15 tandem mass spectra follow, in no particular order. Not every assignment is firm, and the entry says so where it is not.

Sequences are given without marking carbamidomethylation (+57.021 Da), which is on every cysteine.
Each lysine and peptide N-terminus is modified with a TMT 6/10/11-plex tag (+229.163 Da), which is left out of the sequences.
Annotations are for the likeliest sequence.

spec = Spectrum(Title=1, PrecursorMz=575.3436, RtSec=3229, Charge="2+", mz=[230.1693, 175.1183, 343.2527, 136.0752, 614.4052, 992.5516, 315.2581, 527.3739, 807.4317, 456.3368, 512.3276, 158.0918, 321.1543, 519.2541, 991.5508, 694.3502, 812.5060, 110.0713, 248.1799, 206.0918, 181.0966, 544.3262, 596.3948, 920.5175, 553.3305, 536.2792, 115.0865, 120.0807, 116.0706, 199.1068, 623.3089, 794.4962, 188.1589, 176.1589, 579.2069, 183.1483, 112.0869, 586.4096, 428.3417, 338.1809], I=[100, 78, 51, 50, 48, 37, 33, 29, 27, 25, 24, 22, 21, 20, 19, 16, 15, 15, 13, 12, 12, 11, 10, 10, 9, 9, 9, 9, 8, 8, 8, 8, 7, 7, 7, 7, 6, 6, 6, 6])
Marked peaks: imm R-NH3 at 112.0869; imm Y at 136.0752; y1-NH3 at 158.0918; y1 at 175.1183; internal PT-H2O at 181.0966; internal PT at 199.1068; whole tag at 230.1693; a1 at 315.2581; y2-NH3 at 321.1543; y2 at 338.1809; b1 at 343.2527; a2 at 428.3417; b2 at 456.3368; y4-NH3 at 519.2541; b3 at 527.3739; y4 at 536.2792; a4 at 586.4096; b4-H2O at 596.3948; b4 at 614.4052; y5 at 623.3089; y6 at 694.3502; b6-H2O at 794.4962; y7 at 807.4317; b6 at 812.5060
Putative IDs:
* LLASPTYR: 0.99
Formula: C50[13C]4H89N12[15N]O14
Calculated monoisotopic mass: 1148.6756 Da
Organism: Mus musculus
Order not shown by the fragments: P5-T6

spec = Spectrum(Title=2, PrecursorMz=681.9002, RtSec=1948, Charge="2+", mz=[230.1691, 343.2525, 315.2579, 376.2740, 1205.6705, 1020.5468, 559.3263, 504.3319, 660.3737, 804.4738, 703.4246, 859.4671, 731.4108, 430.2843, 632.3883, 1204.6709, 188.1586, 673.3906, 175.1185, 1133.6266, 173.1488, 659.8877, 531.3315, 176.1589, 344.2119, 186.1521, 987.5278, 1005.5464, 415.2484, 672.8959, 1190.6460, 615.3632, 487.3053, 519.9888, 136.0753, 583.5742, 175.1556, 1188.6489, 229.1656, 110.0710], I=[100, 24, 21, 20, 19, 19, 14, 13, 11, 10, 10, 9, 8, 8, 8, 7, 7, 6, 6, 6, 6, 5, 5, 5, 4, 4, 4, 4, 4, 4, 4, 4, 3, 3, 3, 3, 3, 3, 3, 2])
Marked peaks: whole tag at 230.1691; a1 at 315.2579; b1 at 343.2525; y1 at 376.2740; b2 at 430.2843; y2-NH3 at 487.3053; y2 at 504.3319; a3 at 531.3315; b3 at 559.3263; y3-NH3 at 615.3632; y3 at 632.3883; b4 at 660.3737; p-H2O^2 at 672.8959; p-NH3^2 at 673.3906; y4 at 703.4246; b5 at 731.4108; y5 at 804.4738; b6 at 859.4671; b7 at 987.5278; y7 at 1020.5468
Putative IDs:
* ISETAQQK: 0.99
Formula: C53[13C]8H105N13[15N]2O19
Calculated monoisotopic mass: 1361.7920 Da
Organism: Mus musculus
Order not shown by the fragments: none

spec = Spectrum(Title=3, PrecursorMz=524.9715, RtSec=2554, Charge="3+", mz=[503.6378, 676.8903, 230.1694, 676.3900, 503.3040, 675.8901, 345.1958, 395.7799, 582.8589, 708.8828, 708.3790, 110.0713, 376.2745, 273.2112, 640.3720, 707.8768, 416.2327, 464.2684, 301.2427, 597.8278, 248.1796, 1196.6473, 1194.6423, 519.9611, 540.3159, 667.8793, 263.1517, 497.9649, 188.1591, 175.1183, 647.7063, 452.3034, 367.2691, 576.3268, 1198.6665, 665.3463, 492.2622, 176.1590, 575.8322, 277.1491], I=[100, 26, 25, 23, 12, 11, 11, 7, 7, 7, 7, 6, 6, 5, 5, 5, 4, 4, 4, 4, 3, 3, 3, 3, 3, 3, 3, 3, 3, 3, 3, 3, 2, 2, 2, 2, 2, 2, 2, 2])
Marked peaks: whole tag at 230.1694; b1 at 345.1958; y2^2 at 367.2691; y1 at 376.2745; a2 at 464.2684; b2 at 492.2622; p-CH4SO^3 at 503.6378
Putative IDs:
* DFNSM[+15.9949]KK: 0.90
Formula: C61[13C]12H120N13[15N]3O19S
Calculated monoisotopic mass: 1571.8950 Da
Organism: Mus musculus
Order not shown by the fragments: N3-M5

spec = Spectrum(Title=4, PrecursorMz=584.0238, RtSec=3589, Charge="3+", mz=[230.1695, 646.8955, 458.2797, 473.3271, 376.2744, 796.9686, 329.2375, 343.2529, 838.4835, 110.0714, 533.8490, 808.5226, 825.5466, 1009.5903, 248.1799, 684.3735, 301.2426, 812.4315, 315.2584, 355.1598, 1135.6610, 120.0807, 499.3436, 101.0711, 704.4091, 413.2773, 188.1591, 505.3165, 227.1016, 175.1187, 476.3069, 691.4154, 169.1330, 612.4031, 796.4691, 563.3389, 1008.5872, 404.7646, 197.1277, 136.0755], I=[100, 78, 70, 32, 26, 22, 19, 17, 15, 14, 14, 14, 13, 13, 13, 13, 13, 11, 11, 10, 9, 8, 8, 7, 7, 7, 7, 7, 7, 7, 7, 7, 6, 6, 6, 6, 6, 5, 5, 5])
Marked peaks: imm Q at 101.0711; internal PV-CO at 169.1330; internal PV at 197.1277; internal PE at 227.1016; whole tag at 230.1695; a1 at 315.2584; b1 at 343.2529; internal PEQ at 355.1598; y1 at 376.2744; y5-NH3^2 at 404.7646; y5^2 at 413.2773; b2 at 458.2797; y2 at 473.3271; y7^2 at 533.8490; y3-NH3 at 612.4031; y9^2 at 646.8955; b4 at 684.3735; y10^2 at 704.4091; y5-NH3 at 808.5226; b5 at 812.4315; y5 at 825.5466
Putative IDs:
* LDPEQLPVRPK: 0.99
Formula: C74[13C]8H138N18[15N]2O21
Calculated monoisotopic mass: 1749.0554 Da
Organism: Mus musculus
Order not shown by the fragments: P3-E4, P7-R9

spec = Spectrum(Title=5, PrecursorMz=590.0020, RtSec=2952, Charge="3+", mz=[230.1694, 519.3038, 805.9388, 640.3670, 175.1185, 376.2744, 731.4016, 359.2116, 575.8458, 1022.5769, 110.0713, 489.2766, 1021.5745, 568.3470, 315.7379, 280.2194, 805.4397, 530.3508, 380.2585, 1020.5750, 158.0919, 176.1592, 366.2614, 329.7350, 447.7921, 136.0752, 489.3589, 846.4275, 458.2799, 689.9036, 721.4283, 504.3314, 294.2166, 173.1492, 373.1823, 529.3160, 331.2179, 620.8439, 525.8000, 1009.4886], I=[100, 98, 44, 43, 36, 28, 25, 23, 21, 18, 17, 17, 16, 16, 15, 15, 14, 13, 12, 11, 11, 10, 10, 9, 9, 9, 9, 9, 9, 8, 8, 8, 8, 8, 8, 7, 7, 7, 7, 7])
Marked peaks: imm Y at 136.0752; y1-NH3 at 158.0919; y1 at 175.1185; whole tag at 230.1694; b1^2 at 294.2166; b2^2 at 329.7350; y3-NH3 at 373.1823; b3^2 at 380.2585; y4 at 489.2766; b5^2 at 519.3038; b6^2 at 575.8458; b7^2 at 640.3670; b8^2 at 689.9036; y6 at 731.4016; y7 at 846.4275; y8 at 1009.4886; b5-NH3 at 1020.5750
Putative IDs:
* KATYDIEVNTR: 0.99
Formula: C72[13C]8H132N18[15N]2O24
Calculated monoisotopic mass: 1766.9932 Da
Order not shown by the fragments: N9-T10

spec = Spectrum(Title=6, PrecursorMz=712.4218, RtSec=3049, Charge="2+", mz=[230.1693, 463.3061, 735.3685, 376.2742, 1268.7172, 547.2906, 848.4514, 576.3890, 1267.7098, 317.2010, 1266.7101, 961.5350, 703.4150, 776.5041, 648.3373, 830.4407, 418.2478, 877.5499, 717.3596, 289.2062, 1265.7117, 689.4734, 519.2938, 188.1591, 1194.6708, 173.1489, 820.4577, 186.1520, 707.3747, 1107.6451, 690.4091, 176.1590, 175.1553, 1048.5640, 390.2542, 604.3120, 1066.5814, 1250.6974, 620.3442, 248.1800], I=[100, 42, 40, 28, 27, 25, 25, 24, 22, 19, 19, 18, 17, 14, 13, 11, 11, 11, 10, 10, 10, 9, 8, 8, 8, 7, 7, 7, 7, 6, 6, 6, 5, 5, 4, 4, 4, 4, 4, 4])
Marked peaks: whole tag at 230.1693; a1 at 289.2062; b1 at 317.2010; y1 at 376.2742; a2 at 390.2542; b2 at 418.2478; y2 at 463.3061; a3 at 519.2938; b3 at 547.2906; y3 at 576.3890; a4 at 620.3442; b4 at 648.3373; y4 at 689.4734; p-H2O^2 at 703.4150; a5 at 707.3747; b5-H2O at 717.3596; b5 at 735.3685; y5 at 776.5041; a6 at 820.4577; b6-H2O at 830.4407; b6 at 848.4514; y6 at 877.5499; b7 at 961.5350; b8 at 1048.5640; y8 at 1107.6451
Putative IDs:
* STETSIISK: 0.99
Formula: C56[13C]8H112N12[15N]2O21
Calculated monoisotopic mass: 1422.8336 Da
Organism: Mus musculus
Order not shown by the fragments: none

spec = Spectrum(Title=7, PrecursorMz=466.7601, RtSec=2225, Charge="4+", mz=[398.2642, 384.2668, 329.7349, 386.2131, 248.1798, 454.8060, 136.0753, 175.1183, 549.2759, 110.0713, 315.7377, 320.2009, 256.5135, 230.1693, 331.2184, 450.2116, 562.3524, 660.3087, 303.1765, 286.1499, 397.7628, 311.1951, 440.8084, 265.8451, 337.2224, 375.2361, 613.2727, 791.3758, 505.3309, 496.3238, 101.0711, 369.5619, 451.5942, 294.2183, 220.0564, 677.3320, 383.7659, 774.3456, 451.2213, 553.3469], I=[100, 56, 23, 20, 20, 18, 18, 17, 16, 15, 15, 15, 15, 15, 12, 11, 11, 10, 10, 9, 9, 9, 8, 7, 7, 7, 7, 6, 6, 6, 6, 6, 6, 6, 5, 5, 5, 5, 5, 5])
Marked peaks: imm Q at 101.0711; imm H at 110.0713; imm Y at 136.0753; y1 at 175.1183; whole tag at 230.1693; b3^3 at 265.8451; y2-NH3 at 286.1499; b1^2 at 294.2183; y2 at 303.1765; b2^2 at 329.7349; b5^3 at 337.2224; b6^3 at 375.2361; y3-CH4SO at 386.2131; b3^2 at 398.2642; y3 at 450.2116; b4^2 at 454.8060; b5-H2O^2 at 496.3238; b5^2 at 505.3309; y4-CH4SO at 549.2759; b6-H2O^2 at 553.3469; b6^2 at 562.3524; y4 at 613.2727; y5-CH4SO at 677.3320; y6-CH4SO at 791.3758
Putative IDs:
* KAHLTNQYM[+15.9949]QR: 0.99
Formula: C75[13C]8H136N22[15N]2O22S
Calculated monoisotopic mass: 1863.0191 Da
Organism: Mus musculus
Order not shown by the fragments: none

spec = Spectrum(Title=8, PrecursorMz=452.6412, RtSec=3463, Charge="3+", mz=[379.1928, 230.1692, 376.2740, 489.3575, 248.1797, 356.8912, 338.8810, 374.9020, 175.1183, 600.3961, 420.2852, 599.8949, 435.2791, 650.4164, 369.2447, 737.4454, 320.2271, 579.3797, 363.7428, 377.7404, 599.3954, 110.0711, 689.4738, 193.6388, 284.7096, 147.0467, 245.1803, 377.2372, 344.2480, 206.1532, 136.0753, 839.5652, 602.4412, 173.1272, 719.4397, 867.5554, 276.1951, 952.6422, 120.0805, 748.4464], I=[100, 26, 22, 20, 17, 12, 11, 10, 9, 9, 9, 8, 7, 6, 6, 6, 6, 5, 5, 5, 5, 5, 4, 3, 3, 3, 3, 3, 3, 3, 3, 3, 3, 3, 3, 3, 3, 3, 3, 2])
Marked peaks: b1^2 at 193.6388; whole tag at 230.1692; y2^2 at 245.1803; y1 at 376.2740; b5^2 at 377.7404; y2 at 489.3575; b3-NH3 at 579.3797; y3 at 602.4412; b4-NH3 at 650.4164; y4 at 689.4738; b5-NH3 at 737.4454; a6 at 839.5652; b6 at 867.5554; y7-H2O at 952.6422
Putative IDs:
* RPLASIIK: 0.99
Formula: C57[13C]8H116N14[15N]2O14
Calculated monoisotopic mass: 1354.9066 Da
Organism: Mus musculus
Order not shown by the fragments: P2-A4

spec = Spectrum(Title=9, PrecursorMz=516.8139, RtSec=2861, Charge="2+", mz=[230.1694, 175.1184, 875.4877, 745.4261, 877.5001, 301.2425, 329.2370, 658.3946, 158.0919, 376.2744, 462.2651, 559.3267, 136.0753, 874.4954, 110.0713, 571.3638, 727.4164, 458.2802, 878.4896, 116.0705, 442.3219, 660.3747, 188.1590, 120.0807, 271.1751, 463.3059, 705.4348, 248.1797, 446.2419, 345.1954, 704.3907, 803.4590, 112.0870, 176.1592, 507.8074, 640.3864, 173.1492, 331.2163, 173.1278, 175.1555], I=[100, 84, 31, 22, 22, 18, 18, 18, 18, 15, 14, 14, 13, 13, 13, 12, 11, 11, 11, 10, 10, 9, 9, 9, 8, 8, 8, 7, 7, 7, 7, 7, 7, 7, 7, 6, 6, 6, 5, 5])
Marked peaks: imm R-NH3 at 112.0870; y1-NH3 at 158.0919; y1 at 175.1184; whole tag at 230.1694; y2-NH3 at 271.1751; a1 at 301.2425; b1 at 329.2370; b2 at 442.3219; y4 at 462.2651; p-H2O^2 at 507.8074; b3 at 571.3638; b4-H2O at 640.3864; b4 at 658.3946; y6 at 704.3907; b5-H2O at 727.4164; b5 at 745.4261
Putative IDs:
* VLESSIR: 0.99
Formula: C42[13C]4H82N11[15N]O14
Calculated monoisotopic mass: 1031.6178 Da
Organism: Mus musculus
Order not shown by the fragments: none

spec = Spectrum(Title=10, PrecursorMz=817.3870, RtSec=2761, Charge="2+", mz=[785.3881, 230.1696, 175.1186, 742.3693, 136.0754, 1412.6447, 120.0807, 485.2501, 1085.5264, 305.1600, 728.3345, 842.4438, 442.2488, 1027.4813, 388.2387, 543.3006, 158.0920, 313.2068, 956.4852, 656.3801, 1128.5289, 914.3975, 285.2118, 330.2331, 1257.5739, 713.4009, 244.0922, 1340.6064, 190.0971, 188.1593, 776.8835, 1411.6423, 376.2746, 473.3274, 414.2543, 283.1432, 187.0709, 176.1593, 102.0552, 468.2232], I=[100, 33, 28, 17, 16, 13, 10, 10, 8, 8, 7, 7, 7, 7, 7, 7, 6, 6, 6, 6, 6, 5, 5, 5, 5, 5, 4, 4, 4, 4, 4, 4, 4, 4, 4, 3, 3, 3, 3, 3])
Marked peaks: imm E at 102.0552; imm F at 120.0807; imm Y at 136.0754; y1-NH3 at 158.0920; y1 at 175.1186; whole tag at 230.1696; y2-NH3 at 305.1600; b2-CH4SO at 442.2488; y3-NH3 at 468.2232; y3 at 485.2501; b4-CH4SO at 656.3801; b5-CH4SO at 713.4009; y5 at 728.3345; p-CH4SO^2 at 785.3881; b6-CH4SO at 842.4438; y7 at 914.3975; b7-CH4SO at 956.4852; y8 at 1027.4813; b8-CH4SO at 1085.5264; y9 at 1128.5289; y10 at 1257.5739
Putative IDs:
* M[+15.9949]ETLGENEYFR: 0.99
Formula: C68[13C]4H109N16[15N]O24S
Calculated monoisotopic mass: 1632.7657 Da
Organism: Mus musculus
Order not shown by the fragments: G5-E6, N7-E8, Y9-F10

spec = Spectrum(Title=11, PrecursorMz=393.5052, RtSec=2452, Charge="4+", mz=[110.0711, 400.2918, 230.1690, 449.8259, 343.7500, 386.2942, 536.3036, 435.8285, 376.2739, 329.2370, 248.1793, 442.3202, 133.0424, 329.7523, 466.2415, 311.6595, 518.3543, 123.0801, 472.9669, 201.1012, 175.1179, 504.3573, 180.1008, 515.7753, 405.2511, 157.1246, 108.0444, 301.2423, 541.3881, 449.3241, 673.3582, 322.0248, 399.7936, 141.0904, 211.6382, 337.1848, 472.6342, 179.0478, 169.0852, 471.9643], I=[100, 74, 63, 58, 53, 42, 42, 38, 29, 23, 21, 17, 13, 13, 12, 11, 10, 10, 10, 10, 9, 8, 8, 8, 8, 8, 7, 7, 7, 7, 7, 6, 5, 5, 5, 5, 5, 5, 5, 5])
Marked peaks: imm H at 110.0711; imm C(cam) at 133.0424; whole tag at 230.1690; a1 at 301.2423; b1 at 329.2370; y3^2 at 337.1848; b2^2 at 343.7500; y1 at 376.2739; b3^2 at 400.2918; b4^2 at 449.8259; b5^2 at 518.3543; y2 at 536.3036; y3 at 673.3582
Putative IDs:
* VKLVHCK: 0.99
Formula: C63[13C]12H130N15[15N]3O15S
Calculated monoisotopic mass: 1569.9997 Da
Organism: Mus musculus
Order not shown by the fragments: none

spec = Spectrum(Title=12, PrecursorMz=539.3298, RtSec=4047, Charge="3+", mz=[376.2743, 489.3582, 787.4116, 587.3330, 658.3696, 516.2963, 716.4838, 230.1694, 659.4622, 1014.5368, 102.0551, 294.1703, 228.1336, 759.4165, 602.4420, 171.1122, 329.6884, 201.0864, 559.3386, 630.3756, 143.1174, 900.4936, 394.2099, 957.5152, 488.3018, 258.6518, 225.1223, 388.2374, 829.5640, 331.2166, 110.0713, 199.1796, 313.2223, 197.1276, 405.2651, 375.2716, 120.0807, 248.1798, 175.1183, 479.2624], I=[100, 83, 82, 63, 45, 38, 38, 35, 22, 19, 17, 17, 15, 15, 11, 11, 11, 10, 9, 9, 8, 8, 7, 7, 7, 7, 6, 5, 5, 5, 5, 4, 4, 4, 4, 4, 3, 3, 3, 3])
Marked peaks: imm E at 102.0551; internal LG-CO at 143.1174; internal LG at 171.1122; internal AE at 201.0864; internal LGG at 228.1336; whole tag at 230.1694; b1 at 331.2166; y1 at 376.2743; b2 at 388.2374; a3 at 488.3018; y2 at 489.3582; b3 at 516.2963; a4 at 559.3386; b4 at 587.3330; y3 at 602.4420; a5 at 630.3756; b5 at 658.3696; y4 at 659.4622; y5 at 716.4838; a6 at 759.4165; b6 at 787.4116; y6 at 829.5640; b7 at 900.4936; b8 at 957.5152; b9 at 1014.5368
Putative IDs:
* TGQAAELGGLLK: 0.99
Formula: C66[13C]8H128N16[15N]2O21
Calculated monoisotopic mass: 1614.9711 Da
Organism: Mus musculus
Order not shown by the fragments: none

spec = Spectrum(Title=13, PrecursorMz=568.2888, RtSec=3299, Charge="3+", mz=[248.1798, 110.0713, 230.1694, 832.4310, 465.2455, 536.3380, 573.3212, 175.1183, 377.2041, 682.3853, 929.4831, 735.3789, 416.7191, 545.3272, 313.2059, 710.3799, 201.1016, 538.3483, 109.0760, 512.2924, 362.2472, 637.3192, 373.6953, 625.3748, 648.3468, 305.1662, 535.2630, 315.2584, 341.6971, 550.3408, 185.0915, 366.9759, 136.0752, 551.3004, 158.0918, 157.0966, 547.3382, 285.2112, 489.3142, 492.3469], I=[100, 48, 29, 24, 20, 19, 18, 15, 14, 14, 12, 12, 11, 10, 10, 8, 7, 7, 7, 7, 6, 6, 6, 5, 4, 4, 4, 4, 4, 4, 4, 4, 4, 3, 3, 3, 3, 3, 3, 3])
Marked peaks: imm H at 110.0713; imm Y at 136.0752; y1-NH3 at 158.0918; y1 at 175.1183; whole tag at 230.1694; b1 at 377.2041; y7^2 at 416.7191; y8^2 at 465.2455; y4 at 535.2630; b3-CH4SO at 573.3212; b3 at 637.3192; y5 at 648.3468; b4-CH4SO at 710.3799; y6 at 735.3789; y7 at 832.4310; y8 at 929.4831
Putative IDs:
* M[+15.9949]PYHPPSLCSLR: 0.99
Formula: C72[13C]4H120N19[15N]O20S2
Calculated monoisotopic mass: 1701.8534 Da
Organism: Mus musculus
Order not shown by the fragments: P2-Y3, C9-L11

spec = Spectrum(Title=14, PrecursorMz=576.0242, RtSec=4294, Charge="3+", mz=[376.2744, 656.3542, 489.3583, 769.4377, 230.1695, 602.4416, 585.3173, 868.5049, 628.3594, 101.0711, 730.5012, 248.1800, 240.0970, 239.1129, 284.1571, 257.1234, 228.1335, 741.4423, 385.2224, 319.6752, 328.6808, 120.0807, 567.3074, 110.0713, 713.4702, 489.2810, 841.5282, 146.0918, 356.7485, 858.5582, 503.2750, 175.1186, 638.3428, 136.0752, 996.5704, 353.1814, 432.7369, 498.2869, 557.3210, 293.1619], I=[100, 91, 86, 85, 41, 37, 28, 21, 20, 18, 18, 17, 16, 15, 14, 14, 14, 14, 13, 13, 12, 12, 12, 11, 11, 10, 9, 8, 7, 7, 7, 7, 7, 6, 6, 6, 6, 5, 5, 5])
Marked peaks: imm Q at 101.0711; internal VQ at 228.1335; whole tag at 230.1695; internal QQ at 257.1234; y1 at 376.2744; y2 at 489.3583; b3 at 498.2869; a4 at 557.3210; b4-H2O at 567.3074; b4 at 585.3173; y3 at 602.4416; a5 at 628.3594; b5-H2O at 638.3428; b5 at 656.3542; y4-NH3 at 713.4702; y4 at 730.5012; a6 at 741.4423; b6 at 769.4377; y5-NH3 at 841.5282; y5 at 858.5582; b7 at 868.5049; b8 at 996.5704
Putative IDs:
* GPNSALVQQLIK: 0.99
Formula: C72[13C]8H138N18[15N]2O21
Calculated monoisotopic mass: 1725.0554 Da
Organism: Mus musculus
Order not shown by the fragments: G1-N3

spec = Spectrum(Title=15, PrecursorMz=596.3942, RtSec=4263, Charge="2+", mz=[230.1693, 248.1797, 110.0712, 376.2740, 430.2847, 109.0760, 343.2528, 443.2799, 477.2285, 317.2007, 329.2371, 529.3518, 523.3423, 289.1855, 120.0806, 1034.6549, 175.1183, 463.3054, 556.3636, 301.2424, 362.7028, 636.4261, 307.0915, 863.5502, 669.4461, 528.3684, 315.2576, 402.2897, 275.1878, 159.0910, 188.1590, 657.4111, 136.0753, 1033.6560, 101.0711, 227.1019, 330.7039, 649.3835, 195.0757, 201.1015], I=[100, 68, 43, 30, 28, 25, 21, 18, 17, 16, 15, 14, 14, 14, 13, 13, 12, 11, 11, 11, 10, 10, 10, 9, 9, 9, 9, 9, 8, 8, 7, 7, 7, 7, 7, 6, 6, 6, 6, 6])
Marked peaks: imm F at 120.0806; whole tag at 230.1693; a1 at 315.2576; b1 at 343.2528; y1 at 376.2740; y3-H2O at 528.3684; y3-NH3 at 529.3518
Putative IDs:
* LFVGGIK: 0.50
* LFGVGLK: 0.10

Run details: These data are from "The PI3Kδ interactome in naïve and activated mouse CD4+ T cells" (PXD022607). The specimen is from Mus musculus. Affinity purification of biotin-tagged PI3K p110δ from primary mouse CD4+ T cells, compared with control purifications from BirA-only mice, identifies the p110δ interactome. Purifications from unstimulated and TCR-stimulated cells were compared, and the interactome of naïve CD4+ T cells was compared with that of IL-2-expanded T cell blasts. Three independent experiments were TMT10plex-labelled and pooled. The sample: material: CD4+ T cell blasts; extract: streptavidin affinity purification; mixed: p110δ-AviTag vs control pull-down, unstimulated vs TCR-stimulated. Protein digestion was performed with trypsin. Recorded with HCD fragmentation (instrument: Q Exactive Plus).